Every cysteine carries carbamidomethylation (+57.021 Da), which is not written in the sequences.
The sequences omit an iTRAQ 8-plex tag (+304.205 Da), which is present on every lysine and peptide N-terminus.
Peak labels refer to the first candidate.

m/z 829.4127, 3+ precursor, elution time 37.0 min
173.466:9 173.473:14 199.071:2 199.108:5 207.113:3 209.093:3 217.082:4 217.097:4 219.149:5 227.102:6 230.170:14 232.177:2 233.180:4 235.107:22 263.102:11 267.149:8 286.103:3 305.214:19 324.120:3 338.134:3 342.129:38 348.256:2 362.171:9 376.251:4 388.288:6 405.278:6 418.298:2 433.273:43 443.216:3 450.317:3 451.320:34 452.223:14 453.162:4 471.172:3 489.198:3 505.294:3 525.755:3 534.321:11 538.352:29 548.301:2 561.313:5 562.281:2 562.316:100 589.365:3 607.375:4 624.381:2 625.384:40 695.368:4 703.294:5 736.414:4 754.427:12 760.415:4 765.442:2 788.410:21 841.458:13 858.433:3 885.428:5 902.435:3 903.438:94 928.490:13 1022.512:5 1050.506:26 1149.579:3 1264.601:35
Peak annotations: y1 +K = 451.320 | y2 +S = 538.352 | y3 +S = 625.384 | y4 +E = 754.427 | y5 +S = 841.458 | y6 +S = 928.490 | b1 +Q = 433.273 | b2 +E = 562.316 | b4 +PE = 788.410 | b5 +D = 903.438 | b6 +F = 1050.506 | b7 +V = 1149.579 | b8 +D = 1264.601 | y3-H2O = 607.375 | y4-H2O = 736.414 | b5-H2O = 885.428 | a1 = 405.278 | a2 = 534.321 | a4 = 760.415 | a6 = 1022.512 | internal-SE-H2O = 199.071 | internal-EP-CO = 199.108 | internal-FS-CO = 207.113 | internal-EP-H2O = 209.093 | internal-SE = 217.082 | internal-FS-H2O = 217.097 | internal-EP = 227.102 | internal-FS = 235.107 | internal-DF = 263.102 | internal-PED-H2O = 324.120 | internal-PED = 342.129 | internal-DFV = 362.171 | internal-EPED = 471.172 | internal-PEDF = 489.198 | internal-PEDFVD = 703.294 | whole tag = 305.214
Matches:
#1 QEPEDFVDFFSSESSK	0.99
Elemental formula: C97[13C]14H164N24[15N]2O38 | Theoretical neutral mass: 2485.2110 Da | Mass error: +2.1 ppm | Explained intensity: 83% | Protein: Epsin-3 (ENT3, P47160) | Protein positions: 234-249 | Taxon: Saccharomyces cerevisiae | Neutral mass: 2485.216 Da | Stretches of unproven order: P3-E4

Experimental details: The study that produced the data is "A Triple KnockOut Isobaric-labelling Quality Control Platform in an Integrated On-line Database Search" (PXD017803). The sample was taken from Saccharomyces cerevisiae. Cleavage enzyme: trypsin. Fragmentation mode: HCD.